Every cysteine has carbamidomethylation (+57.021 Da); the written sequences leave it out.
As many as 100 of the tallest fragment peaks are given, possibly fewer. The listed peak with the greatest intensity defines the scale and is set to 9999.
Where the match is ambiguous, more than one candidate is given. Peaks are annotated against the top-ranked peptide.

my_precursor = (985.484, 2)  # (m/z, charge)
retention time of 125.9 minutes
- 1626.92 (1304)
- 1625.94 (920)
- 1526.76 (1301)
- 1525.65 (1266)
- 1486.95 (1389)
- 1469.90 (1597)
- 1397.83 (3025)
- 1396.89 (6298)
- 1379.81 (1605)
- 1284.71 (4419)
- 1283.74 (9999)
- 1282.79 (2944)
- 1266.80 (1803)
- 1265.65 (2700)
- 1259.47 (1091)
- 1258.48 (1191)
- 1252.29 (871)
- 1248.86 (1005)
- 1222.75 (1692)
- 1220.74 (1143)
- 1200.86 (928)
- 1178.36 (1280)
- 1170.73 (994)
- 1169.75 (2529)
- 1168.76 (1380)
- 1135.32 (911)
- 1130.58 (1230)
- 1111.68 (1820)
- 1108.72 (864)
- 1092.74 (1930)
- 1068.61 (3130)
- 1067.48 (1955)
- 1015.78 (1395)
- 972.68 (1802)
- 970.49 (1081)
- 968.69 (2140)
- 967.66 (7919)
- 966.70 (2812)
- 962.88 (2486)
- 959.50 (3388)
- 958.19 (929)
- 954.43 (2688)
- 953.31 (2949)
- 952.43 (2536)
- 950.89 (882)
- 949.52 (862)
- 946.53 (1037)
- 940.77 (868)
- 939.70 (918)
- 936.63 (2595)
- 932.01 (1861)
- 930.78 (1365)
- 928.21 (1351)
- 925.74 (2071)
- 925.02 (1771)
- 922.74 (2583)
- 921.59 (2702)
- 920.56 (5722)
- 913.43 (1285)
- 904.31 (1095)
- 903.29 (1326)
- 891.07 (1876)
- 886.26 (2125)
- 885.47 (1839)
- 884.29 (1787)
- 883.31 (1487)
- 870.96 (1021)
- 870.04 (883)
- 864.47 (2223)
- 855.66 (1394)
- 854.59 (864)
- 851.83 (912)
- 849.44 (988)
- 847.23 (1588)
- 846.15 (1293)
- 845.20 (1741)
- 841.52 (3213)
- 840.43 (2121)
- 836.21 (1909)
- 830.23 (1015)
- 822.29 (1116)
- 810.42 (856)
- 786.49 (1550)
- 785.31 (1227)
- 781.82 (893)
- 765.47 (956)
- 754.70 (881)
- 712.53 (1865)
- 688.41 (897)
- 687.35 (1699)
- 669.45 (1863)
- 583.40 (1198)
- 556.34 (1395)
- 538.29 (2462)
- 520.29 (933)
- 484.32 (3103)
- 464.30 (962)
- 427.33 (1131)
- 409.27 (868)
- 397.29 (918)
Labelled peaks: 397.29 y3 +SYK, 484.32 y4 +S, 583.40 y5 +V, 840.43 y7 +EQ, 1067.48 y9 +NI, 1168.76 y10 +T, 1283.74 y11 +N(+0.98), 1396.89 y12 +I, 1525.65 y13 +E, 1626.92 y14 +T, 687.35 b6, 1130.58 b10, 1486.95 b13 +EQV, 427.33 b4-H2O, 556.34 b5-H2O, 669.45 b6-H2O, 785.31 b7-NH3, 885.47 b8-H2O, 688.41 b6 isotope, 1284.71 y11 isotope, 1397.83 y12 isotope, 1526.76 y13 isotope
Possible peptides:
#1 ELTTEIN(+0.98)TNIEQVSSYK - 0.65
#2 ELTTEINTN(+0.98)IEQVSSYK - 0.20
#3 ELTTEINTNIEQ(+0.98)VSSYK - 0.15
Observed mass: 1968.953 Da

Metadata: The analysed material came from Sus scrofa domesticus. Breast fatty tissue homogenised, defatted, decellularised with Triton X-100 or CHAPSO plus lipase, lyophilised; ECM proteins extracted with NaCl and urea/thiourea gradient, pooled, dialysed; LC-MS/MS on LTQ Orbitrap Elite. Sample details: material: decellularized breast fatty tissue extracellular matrix. The proteins had been digested by trypsin. Run on LTQ Orbitrap Elite. Fragments were measured at unit resolution, so match them within 0.5 m/z.